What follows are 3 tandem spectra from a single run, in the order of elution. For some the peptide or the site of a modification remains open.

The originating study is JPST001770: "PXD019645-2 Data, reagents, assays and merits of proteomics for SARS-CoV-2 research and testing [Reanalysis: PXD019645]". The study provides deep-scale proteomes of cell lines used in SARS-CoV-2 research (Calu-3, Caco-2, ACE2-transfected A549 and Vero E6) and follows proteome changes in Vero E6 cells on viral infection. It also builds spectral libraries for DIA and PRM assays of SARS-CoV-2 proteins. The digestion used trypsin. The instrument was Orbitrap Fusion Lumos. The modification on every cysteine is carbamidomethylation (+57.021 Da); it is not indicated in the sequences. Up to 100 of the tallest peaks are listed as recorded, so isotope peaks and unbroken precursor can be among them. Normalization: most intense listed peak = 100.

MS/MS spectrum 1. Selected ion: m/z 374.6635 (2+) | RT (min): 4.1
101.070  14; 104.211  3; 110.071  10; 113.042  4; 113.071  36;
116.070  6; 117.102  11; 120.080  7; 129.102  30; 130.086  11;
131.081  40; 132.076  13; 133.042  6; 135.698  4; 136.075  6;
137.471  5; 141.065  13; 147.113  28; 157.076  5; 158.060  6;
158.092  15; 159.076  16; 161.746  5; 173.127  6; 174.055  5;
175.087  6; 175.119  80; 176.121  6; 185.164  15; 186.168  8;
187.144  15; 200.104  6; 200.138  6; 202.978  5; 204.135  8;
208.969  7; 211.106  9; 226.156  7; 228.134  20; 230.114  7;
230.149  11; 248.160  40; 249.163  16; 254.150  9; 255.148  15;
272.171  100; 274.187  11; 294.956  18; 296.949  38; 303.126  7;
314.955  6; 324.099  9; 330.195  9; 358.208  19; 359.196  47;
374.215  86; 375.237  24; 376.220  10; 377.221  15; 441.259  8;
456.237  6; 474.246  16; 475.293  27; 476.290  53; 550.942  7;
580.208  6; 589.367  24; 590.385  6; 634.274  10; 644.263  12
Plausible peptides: no peptide assigned

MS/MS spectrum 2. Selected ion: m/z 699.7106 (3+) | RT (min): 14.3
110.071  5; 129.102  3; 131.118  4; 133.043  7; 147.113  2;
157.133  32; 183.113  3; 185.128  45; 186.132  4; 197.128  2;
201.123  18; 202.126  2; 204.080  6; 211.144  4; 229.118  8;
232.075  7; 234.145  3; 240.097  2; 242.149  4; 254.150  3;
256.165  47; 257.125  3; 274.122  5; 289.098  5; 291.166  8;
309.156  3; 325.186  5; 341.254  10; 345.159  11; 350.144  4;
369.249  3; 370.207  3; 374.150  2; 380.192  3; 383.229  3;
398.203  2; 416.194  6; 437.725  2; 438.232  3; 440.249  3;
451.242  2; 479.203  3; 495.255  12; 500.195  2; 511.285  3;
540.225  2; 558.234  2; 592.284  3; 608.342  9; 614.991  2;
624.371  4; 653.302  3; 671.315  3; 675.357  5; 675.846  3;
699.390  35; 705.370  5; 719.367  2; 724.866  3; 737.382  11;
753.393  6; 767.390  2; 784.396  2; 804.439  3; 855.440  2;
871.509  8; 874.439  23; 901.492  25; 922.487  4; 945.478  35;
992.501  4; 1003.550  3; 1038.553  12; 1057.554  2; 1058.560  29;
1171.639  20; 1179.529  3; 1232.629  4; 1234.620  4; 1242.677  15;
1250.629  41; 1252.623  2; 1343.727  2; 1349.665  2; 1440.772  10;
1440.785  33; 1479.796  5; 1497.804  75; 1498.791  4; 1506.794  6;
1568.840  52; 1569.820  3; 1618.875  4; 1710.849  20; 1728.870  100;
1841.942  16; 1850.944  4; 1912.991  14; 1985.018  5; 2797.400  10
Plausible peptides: no peptide assigned

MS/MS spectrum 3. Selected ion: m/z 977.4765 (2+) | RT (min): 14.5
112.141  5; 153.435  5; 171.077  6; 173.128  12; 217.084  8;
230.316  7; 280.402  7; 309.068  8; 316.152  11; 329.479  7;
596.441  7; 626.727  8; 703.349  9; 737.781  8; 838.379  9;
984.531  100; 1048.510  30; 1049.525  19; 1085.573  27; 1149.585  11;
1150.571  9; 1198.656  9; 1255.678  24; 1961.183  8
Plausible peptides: not identified